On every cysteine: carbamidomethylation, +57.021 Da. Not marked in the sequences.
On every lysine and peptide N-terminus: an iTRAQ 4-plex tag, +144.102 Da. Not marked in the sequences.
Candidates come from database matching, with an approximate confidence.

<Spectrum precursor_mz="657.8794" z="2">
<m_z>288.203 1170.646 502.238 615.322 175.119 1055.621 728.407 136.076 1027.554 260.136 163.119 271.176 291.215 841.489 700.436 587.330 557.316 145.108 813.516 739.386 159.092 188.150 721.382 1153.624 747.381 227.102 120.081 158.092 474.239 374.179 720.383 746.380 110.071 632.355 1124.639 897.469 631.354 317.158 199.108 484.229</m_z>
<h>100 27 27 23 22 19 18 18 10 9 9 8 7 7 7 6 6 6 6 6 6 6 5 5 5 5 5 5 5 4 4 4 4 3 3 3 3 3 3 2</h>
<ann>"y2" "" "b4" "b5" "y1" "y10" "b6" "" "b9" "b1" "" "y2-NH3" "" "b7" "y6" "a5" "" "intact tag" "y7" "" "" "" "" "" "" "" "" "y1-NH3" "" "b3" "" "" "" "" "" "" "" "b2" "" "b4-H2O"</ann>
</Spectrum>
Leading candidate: N(deam)GGQILIADLR (99%)
Calculated monoisotopic mass: 1313.7425 Da; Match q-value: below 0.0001; Species: Mus musculus; Residues whose order the peaks leave open: A8-D9

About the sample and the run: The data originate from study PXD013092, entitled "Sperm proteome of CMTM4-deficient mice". Sample from Mus musculus. Recorded for this sample: material: sperm; itraq mix: Cmtm4 knockout and wild type. The digestion used trypsin. Mass spectrometer: Q Exactive.